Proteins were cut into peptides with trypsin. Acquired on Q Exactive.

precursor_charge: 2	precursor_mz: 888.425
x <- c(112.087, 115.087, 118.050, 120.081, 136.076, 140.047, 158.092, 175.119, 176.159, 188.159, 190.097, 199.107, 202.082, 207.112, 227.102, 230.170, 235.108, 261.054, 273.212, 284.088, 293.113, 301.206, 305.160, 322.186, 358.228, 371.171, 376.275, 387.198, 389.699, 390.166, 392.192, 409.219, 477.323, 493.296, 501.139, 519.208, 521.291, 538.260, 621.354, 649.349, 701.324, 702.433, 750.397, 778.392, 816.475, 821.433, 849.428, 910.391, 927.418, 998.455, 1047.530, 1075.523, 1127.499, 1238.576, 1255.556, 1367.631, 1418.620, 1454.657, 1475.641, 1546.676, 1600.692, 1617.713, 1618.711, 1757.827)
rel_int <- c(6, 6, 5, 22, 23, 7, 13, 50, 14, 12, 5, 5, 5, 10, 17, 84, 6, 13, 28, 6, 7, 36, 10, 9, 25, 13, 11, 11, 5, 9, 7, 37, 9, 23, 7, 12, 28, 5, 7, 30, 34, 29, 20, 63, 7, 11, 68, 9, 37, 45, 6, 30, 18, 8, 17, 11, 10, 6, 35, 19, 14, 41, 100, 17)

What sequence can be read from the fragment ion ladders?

In neutral form, the 2+ precursor at m/z 888.425 has a mass of 1774.835 Da.

Starting from water plus a proton (19.018), the y series reads from the C-terminus:
y1 175.119: +156.101 = R
y2 322.186: +147.067 = F
y3 409.219: +87.033 = S
y4 538.260: +129.041 = E
y5 701.324: +163.064 = Y
y7 927.418: +226.094 = a gap that fits E + P (order open)
y8 998.455: +71.037 = A
y9 1127.499: +129.044 = E
y10 1255.556: +128.057 = Q
y11 1418.620: +163.064 = Y
y12 1475.641: +57.021 = G
Subtract the last y ion from the whole peptide (MH+): 300.20 = A with the terminal +229.16

The b-ion series, read from the N-terminus, with a start of 1.007 (one proton):
b1 301.206: +300.199 = A with the terminal +229.16
b2 358.228: +57.022 = G
b3 521.291: +163.063 = Y
b4 649.349: +128.058 = Q
b5 778.392: +129.043 = E
b6 849.428: +71.036 = A
b8 1075.523: +226.095 = a gap that fits E + P (order open)
b9 1238.576: +163.053 = Y
b10 1367.631: +129.055 = E
b11 1454.657: +87.026 = S
Difference between MH+ less water and the last b ion: 303.18 = a gap that fits F + R (order open)

From these steps alone: [+229.1629]-AGYQEA{226.095}YESFR.

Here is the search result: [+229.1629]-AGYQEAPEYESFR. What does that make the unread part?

PE accounts for the 226.095 gap (calc. 226.095).
Its calculated mass is 1774.837 Da, and the precursor gives 1774.835.

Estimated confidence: high, 99%
Explained peaks: 112.087 (immonium R-NH3); 120.081 (immonium F); 136.076 (immonium Y); 158.092 (y1-NH3); 175.119 (y1); 199.107 (int. PE-CO); 207.112 (int. SF-CO); 227.102 (int. PE); 230.170 (whole tag); 235.108 (int. SF); 273.212 (a1); 293.113 (int. EY); 301.206 (b1); 305.160 (y2-NH3); 322.186 (y2); 358.228 (b2); 390.166 (int. PEY); 392.192 (y3-NH3); 409.219 (y3); 493.296 (a3); 519.208 (int. PEYE); 521.291 (b3); 538.260 (y4); 621.354 (a4); 649.349 (b4); 701.324 (y5); 750.397 (a5); 778.392 (b5); 821.433 (a6); 849.428 (b6); 910.391 (y7-NH3); 927.418 (y7); 998.455 (y8); 1047.530 (a8); 1075.523 (b8); 1127.499 (y9); 1238.576 (b9); 1255.556 (y10); 1367.631 (b10); 1418.620 (y11); 1454.657 (b11); 1475.641 (y12)